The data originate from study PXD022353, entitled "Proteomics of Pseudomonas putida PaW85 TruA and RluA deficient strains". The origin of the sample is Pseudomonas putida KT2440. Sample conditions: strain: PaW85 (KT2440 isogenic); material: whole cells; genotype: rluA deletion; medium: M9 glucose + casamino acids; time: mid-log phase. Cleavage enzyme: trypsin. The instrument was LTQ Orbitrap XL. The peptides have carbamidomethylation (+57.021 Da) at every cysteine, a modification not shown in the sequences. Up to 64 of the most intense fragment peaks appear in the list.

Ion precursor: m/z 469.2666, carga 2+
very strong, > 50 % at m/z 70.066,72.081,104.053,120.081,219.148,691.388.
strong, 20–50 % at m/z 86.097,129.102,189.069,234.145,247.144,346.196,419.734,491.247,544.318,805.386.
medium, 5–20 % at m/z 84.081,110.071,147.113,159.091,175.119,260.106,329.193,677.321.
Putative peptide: VFFSKPGR
Probability correct: 0.99
Modified residues: none | Theoretical neutral mass: 936.5181 Da | Precursor error: +0.5 ppm | Matched intensity: 58% | Cleavages seen: 5 of 7 | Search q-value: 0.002 | From protein: Succinylglutamate desuccinylase (astE, Q88EI7) | Taxon: Pseudomonas putida | Precursor neutral mass: 936.519 Da
Interpreted peaks: 175.119 [y1] | 329.193 [y3] | 544.318 [y5] | 691.388 [y6] | 346.196 [y6++] | 419.734 [y7++] | 247.144 [b2] | 219.148 [a2] | 70.066 [imm(P)] | 72.081 [imm(V)] | 84.081 [imm(K-NH3)] | 120.081 [imm(F)]
Likely also present: MGAWAADSK (2+), giving 147.113 [y1] | 189.069 [b2] | 234.145 [y2] | 260.106 [b3] | 491.247 [y5] | 677.321 [y6] | 805.386 [y8]